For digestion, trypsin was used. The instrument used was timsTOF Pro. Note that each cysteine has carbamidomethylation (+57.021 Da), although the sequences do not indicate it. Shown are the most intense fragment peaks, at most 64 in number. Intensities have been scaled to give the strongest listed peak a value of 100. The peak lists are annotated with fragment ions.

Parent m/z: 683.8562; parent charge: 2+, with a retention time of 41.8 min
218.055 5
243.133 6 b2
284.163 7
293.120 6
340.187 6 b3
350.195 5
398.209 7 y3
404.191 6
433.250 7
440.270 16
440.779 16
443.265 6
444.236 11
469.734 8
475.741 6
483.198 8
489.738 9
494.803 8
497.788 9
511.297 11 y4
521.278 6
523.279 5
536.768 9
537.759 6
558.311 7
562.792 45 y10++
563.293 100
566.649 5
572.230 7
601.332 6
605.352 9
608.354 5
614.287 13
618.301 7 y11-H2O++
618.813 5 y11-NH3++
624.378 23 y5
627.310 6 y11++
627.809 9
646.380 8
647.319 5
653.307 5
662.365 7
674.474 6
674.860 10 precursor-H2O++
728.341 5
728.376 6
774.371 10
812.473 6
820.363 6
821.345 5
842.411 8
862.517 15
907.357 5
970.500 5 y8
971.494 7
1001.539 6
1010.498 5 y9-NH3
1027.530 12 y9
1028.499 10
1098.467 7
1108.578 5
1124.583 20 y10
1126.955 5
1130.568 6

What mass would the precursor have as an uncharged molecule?
That works out to 1365.698 Da: (m/z − 1.00728) × 2.

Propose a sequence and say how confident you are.
1. LEPGCSVLLNHK | 99%

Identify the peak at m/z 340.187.
m/z 340.187: b3, the first 3 residues (LEP), charge 1+.

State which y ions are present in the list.
y3, y4, y5, y8, y9, y10 and y11.